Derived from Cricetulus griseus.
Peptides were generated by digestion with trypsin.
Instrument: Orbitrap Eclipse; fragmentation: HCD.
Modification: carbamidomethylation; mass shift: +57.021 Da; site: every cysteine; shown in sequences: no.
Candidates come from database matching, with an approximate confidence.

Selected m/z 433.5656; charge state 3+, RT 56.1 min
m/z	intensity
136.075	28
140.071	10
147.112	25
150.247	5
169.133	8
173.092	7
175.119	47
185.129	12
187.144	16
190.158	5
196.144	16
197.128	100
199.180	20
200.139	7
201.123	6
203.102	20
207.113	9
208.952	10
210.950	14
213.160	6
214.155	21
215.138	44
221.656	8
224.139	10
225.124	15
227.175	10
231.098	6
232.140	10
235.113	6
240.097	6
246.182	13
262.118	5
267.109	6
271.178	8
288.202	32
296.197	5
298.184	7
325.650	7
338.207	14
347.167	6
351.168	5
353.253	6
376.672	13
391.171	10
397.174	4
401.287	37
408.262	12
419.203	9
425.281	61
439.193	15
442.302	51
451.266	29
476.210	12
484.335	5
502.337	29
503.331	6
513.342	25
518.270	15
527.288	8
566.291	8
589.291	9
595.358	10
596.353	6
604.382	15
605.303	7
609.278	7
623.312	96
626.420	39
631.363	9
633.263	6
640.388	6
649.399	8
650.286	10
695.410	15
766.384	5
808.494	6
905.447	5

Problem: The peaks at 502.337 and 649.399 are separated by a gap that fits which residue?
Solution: It works out to 147.062, which fits phenylalanine (F) (residue mass 147.068).

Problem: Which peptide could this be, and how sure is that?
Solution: ATHEPNFTIIR
How sure: confident

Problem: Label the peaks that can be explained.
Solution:
173.092 → b(2)
175.119 → y(1)
271.178 → y(2)-17
288.202 → y(2)
325.650 → b(6)^2
401.287 → y(3)
439.193 → b(4)
502.337 → y(4)
633.263 → b(6)-17
649.399 → y(5)
650.286 → b(6)

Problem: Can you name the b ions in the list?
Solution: b2, b4 and b6.

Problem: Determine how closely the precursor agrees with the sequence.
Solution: The expected m/z is 433.5666, making the error -2.2 ppm.

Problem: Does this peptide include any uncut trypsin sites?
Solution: None were missed.

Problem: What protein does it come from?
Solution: 5'-3' exoribonuclease (Xrn2, A0A9J7JRX3), residues 242 to 252 (shared; other genes: 1).